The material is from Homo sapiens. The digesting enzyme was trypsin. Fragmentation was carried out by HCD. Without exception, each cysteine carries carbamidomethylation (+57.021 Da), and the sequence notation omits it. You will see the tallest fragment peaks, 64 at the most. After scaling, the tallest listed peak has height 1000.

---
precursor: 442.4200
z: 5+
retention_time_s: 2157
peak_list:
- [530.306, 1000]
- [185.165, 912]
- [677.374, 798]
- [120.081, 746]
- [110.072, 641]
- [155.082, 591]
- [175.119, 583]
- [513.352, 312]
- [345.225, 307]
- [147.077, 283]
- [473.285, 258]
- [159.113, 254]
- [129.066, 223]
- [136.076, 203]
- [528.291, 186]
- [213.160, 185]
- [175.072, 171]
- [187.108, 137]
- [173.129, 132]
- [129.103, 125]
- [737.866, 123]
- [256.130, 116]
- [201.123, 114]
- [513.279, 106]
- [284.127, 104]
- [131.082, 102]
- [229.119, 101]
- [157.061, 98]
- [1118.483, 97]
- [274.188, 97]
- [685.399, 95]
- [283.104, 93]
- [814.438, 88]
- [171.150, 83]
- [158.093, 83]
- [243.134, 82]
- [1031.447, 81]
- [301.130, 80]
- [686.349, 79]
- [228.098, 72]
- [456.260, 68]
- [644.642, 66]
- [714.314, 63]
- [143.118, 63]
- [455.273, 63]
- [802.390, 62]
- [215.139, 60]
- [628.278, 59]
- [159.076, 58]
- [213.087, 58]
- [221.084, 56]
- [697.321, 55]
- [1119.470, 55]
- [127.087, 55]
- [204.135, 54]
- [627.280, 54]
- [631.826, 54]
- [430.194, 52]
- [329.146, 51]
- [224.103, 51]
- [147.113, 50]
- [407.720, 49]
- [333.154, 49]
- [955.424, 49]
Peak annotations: 110.07 [imm. H], 120.08 [imm. F], 131.08 [int. SA-CO], 136.08 [imm. Y], 147.08 [int. SS-CO], 157.06 [int. SS-H2O], 158.09 [y1-NH3], 159.08 [int. SA], 159.11 [int. VS-CO], 175.07 [int. SS], 175.12 [y1], 185.17 [a2], 187.11 [int. VS], 213.09 [int. PD], 213.16 [b2], 274.19 [y2], 301.13 [int. YH], 333.15 [int. FGQ], 345.23 [y3], 407.72 [y7 2+], 455.27 [y4-H2O], 456.26 [y4-NH3], 473.29 [y4], 513.28 [y5-NH3], 530.31 [y5], 631.83 [y10 2+], 677.37 [y6], 737.87 [y12 2+], 802.39 [y13 2+], 814.44 [y7]
Possible identities:
* IVSSAM[Oxidation]EPDREYHFGQAVR (90%)
Mods: oxidation on M6 | Molecular formula: C95H146N28O31S | Monoisotopic mass: 2207.0430 Da | Error: +9.3 ppm | Cleavages seen: 11 of 18 | Protein match: Complement factor H (CFH, P08603) | Organism: Homo sapiens | Measured neutral mass: 2207.064 Da | Residues whose order the peaks leave open: I1-V2, S3-M6, P8-D9, R10-Y12